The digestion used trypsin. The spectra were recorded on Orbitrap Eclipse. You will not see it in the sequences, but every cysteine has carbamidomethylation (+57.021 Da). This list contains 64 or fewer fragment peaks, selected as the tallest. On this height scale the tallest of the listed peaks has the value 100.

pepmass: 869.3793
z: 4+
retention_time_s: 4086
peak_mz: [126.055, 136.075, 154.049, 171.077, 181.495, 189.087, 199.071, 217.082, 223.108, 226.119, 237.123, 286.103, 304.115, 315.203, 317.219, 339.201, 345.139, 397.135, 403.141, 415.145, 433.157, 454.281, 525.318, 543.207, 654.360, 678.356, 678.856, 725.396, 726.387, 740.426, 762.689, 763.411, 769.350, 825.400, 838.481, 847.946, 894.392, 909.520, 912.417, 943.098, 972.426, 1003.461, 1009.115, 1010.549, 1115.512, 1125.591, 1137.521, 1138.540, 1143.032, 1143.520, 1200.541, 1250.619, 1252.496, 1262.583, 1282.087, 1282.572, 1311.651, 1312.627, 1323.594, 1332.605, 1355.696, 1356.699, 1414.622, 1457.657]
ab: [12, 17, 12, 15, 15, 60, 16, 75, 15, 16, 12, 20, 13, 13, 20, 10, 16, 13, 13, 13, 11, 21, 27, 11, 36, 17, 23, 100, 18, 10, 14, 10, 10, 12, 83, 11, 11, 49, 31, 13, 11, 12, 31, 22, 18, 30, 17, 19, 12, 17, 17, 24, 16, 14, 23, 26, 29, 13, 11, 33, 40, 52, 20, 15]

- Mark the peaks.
  317.219 (y3+ +GLK); 454.281 (y4+ +H); 525.318 (y5+ +A); 654.360 (y6+ +E); 725.396 (y7+ +A); 838.481 (y8+ +L); 909.520 (y9+ +A); 1125.591 (y11+ +DT); 1311.651 (y13+ +GE); 1143.032 (y21++); 1200.541 (y22++ +D); 1282.087 (y23++ +Y); 1332.605 (y24++ +T); 943.098 (y25+++ +Y); 1457.657 (y26++ +S); 217.082 (b2+ +SE); 304.115 (b3+ +S); 433.157 (b4+ +E); 1323.594 (y24-H2O++); 199.071 (b2-H2O+); 286.103 (b3-H2O+); 415.145 (b4-H2O+); 543.207 (b5-H2O+); 189.087 (a2+); 345.139 (internal-SEQ); 136.075 (Imm-Y)

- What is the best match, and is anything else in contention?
    SESEQSYTYDAEREEEETGEDTALAEAHGLK	99%
Likely co-fragmented peptide: HSQGSSLGASPQLPGDAFQAGPVTPAK [z=3] - 315.203 (y3+); 912.417 (b10+); 1250.619 (b13+); 1355.696 (y14+)